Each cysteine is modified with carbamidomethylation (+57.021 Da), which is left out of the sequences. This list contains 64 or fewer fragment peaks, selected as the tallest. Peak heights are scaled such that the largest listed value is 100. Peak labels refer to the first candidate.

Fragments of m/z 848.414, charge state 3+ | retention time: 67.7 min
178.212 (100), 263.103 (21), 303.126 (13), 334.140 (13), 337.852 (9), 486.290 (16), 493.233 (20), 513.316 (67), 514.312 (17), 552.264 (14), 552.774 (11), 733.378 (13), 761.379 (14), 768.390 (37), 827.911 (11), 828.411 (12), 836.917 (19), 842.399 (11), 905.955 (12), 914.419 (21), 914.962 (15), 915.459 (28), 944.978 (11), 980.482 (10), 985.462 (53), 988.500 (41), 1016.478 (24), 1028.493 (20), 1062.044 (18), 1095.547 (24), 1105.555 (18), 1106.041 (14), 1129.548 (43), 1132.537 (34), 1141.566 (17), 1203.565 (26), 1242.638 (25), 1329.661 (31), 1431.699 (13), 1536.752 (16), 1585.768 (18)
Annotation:
| m/z | ion |
|---|---|
| 513.316 | y4 |
| 768.390 | y12(2+) |
| 836.917 | y13(2+) |
| 914.962 | y15(2+) |
| 988.500 | y16(2+) |
| 1062.044 | y17(2+) |
| 1105.555 | y18(2+) |
| 263.103 | b2 |
| 334.140 | b3 |
| 842.399 | b14(2+) |
| 827.911 | y13-H2O(2+) |
| 828.411 | y13-NH3(2+) |
| 905.955 | y15-H2O(2+) |
| 1132.537 | y19-NH3(2+) |
| 1329.661 | b11-H2O |
| 915.459 | y15(2+)+i |
What it could be:
1. FDASFFGVHPK(gg)QAHTMDPQLR - probable, 90%
Theoretical neutral mass: 2542.2176 Da | Explained intensity: 41% | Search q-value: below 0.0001 | Organism: Homo sapiens

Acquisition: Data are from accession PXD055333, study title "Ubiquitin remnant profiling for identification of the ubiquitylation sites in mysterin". The sample was obtained from Homo sapiens. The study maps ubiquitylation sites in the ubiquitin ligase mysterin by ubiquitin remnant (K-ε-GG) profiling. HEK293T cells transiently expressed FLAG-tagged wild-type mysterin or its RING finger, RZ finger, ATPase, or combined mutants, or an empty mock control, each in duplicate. Protease: trypsin. MS instrument: Orbitrap Fusion Lumos | fragmentation: HCD.